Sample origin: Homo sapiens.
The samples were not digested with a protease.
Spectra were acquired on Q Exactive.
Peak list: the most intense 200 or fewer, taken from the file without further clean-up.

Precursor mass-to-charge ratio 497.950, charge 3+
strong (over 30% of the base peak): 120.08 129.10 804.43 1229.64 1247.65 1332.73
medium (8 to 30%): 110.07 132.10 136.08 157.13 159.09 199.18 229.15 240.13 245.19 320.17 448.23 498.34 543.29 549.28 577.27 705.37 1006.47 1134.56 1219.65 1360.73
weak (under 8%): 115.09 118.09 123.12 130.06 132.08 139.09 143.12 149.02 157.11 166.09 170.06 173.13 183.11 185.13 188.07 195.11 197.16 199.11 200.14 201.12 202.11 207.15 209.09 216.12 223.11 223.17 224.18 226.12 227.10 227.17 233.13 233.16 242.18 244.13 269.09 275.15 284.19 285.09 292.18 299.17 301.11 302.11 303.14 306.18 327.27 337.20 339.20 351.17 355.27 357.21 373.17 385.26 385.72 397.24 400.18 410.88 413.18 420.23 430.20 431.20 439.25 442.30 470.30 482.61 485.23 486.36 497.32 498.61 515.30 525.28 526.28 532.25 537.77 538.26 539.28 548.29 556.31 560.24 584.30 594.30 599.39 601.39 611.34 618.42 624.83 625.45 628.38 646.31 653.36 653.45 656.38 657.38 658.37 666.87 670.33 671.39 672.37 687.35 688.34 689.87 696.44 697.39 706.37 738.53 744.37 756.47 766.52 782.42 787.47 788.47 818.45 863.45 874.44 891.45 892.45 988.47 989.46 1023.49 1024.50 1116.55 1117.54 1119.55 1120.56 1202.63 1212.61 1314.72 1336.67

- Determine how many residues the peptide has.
  11 residues long.

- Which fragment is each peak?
  132.10 is y1, 245.19 is y2, 486.36 is y4, 601.39 is y5, 787.47 is y6, 320.17 is b2, 448.23 is b3, 577.27 is b4, 705.37 is b5, 891.45 is b6, 1006.47 is b7, 1134.56 is b8, 1247.65 is b9, 1360.73 is b10, 227.17 is y2-H2O, 385.72 is y6-NH3 2+, 303.14 is b2-NH3, 560.24 is b4-NH3, 687.35 is b5-H2O, 688.34 is b5-NH3, 1116.55 is b8-H2O, 1117.54 is b8-NH3, 1229.64 is b9-H2O, 292.18 is a2, 420.23 is a3, 549.28 is a4, 863.45 is a6, 1219.65 is a9, 1332.73 is a10, 355.27 is internal KLL, 357.21 is internal DKL, 430.20 is internal KWD, 470.30 is internal DKLL, 543.29 is internal WDKL, 136.08 is Imm-Y, 159.09 is Imm-W, 706.37 is b5 isotope, 788.47 is y6 isotope, 892.45 is b6 isotope

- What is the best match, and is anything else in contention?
  #1 RYQEKWDKLLL - very high, 99%

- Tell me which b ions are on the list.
  b2, b3, b4, b5, b6, b7, b8, b9 and b10.